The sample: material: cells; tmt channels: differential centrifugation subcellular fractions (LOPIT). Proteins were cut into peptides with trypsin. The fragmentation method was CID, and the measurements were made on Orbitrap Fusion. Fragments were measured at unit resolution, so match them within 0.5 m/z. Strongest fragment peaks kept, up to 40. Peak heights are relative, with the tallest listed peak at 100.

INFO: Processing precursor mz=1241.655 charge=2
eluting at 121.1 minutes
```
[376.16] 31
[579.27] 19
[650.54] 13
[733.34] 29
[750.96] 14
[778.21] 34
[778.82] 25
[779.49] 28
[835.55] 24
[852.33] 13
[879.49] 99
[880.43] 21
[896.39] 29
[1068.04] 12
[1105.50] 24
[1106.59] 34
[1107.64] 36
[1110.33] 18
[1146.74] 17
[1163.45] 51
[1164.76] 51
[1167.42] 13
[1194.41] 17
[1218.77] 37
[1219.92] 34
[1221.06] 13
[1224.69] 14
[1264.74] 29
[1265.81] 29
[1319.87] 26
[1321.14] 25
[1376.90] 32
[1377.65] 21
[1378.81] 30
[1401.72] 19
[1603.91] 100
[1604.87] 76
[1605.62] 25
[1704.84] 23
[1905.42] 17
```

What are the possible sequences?
(+229.16)-WYAQTPEITGPIYGNADK(+229.16)
Chance of being right: 99%

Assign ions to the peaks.
376.16 -> y1; 579.27 -> b2; 650.54 -> b3; 733.34 -> y5; 778.21 -> b4; 879.49 -> b5; 880.43 -> b5+i; 896.39 -> y6; 1105.50 -> b7; 1106.59 -> y8; 1163.45 -> y9; 1218.77 -> b8; 1219.92 -> b8+i; 1264.74 -> y10; 1319.87 -> b9; 1376.90 -> b10; 1603.91 -> y13; 1604.87 -> y13+i; 1704.84 -> y14

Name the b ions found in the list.
b2, b3, b4, b5, b7, b8, b9 and b10.

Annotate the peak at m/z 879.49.
You are looking at b5 at m/z 879.49, which corresponds to the first 5 residues (WYAQT), charge 1+.